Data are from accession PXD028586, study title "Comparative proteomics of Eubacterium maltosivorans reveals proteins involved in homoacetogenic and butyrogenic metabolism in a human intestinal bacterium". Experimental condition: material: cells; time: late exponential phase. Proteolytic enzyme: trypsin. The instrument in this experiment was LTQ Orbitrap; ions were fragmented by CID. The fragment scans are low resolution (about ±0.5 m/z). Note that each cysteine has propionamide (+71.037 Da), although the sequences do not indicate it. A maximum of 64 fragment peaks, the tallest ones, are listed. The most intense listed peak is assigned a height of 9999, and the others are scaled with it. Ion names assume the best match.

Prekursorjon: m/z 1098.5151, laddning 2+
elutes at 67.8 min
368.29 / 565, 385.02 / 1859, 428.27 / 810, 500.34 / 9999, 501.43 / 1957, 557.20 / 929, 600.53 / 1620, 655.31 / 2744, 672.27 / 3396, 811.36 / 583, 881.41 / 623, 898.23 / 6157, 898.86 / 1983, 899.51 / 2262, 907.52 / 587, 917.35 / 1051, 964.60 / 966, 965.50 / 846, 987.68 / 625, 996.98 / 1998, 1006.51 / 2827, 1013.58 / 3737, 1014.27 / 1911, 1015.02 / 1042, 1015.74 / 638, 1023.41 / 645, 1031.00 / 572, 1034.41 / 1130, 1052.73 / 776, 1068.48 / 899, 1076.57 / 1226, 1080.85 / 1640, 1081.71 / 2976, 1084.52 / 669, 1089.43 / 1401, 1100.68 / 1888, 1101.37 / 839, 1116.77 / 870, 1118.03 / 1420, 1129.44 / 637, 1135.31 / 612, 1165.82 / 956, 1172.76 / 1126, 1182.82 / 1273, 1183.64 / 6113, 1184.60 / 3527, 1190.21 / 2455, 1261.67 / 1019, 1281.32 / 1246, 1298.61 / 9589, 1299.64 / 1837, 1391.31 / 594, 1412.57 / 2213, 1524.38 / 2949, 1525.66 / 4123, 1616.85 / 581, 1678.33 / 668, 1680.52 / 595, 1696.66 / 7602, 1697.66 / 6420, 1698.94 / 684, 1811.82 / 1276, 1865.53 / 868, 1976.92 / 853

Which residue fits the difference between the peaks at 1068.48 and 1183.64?
The residue matching the gap of 115.16 is aspartate (D), residue mass 115.03.

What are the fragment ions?
| m/z | ion |
|---|---|
| 898.23 | y8 |
| 1013.58 | y9 +D |
| 600.53 | y11++ +AD |
| 1696.66 | y16 |
| 1811.82 | y17 +D |
| 385.02 | b3 +RVE |
| 500.34 | b4 +D |
| 557.20 | b5 +G |
| 672.27 | b6 +D |
| 1068.48 | b10 |
| 1183.64 | b11 +D |
| 1412.57 | b13 +DN |
| 1616.85 | b15 +FG |
| 811.36 | y15-H2O++ |
| 368.29 | b3-NH3 |
| 655.31 | b6-NH3 |
| 1298.61 | y12 or b12 |
| 1089.43 | p-H2O++ |
| 501.43 | b4 13C |
| 1184.60 | b11 13C |
| 1697.66 | y16 13C |

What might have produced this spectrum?
1. RVEDGDIIVADDNFGCGSSR: 90%

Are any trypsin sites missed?
Yes; the enzyme missed 1, after R1.

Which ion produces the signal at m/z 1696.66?
The ion observed at m/z 1696.66 is y16. It represents the last 16 residues (GDIIVADDNFGCGSSR), charge 1+.

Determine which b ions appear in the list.
b3, b4, b5, b6, b10, b11, b13 and b15.

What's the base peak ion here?
Assignment for m/z 500.34: b4, i.e. the first 4 residues (RVED), charge 1+.